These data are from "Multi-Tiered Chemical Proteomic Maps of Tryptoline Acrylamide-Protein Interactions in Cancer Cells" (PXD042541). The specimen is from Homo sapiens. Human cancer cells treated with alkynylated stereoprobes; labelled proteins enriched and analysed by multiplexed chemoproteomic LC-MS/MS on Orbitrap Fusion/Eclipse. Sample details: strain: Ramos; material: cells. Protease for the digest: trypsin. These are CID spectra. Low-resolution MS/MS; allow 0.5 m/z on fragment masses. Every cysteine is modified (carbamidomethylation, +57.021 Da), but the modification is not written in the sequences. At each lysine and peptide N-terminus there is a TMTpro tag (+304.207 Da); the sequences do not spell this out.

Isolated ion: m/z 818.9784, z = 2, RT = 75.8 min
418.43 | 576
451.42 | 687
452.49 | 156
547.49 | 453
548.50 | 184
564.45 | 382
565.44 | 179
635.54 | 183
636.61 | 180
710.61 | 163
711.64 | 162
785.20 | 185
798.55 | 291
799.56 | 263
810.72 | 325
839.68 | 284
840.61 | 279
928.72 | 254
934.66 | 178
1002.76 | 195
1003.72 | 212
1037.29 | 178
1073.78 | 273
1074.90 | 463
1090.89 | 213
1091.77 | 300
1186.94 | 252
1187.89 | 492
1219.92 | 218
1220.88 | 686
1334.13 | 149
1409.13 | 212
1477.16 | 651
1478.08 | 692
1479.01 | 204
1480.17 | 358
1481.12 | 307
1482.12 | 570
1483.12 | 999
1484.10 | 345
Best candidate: LEYEYALK (99%)
Modifications: only the fixed ones
Formula: C65[13C]14H123N11[15N]4O21
Calculated mass: 1635.9369 Da
Precursor error: +3.3 ppm
Matched intensity: 35%
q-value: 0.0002
Organism: Homo sapiens
Interpreted peaks: y_1 = 451.42 | y_2 = 564.45 | y_3 = 635.54 | y_4 = 798.55 | y_6 = 1090.89 | y_7 = 1219.92 | b_1 = 418.43 | b_2 = 547.49 | b_3 = 710.61 | b_4 = 839.68 | b_5 = 1002.76 | b_6 = 1073.78 | b_7 = 1186.94 | y_1 isotope = 452.49 | b_2 isotope = 548.50 | y_2 isotope = 565.44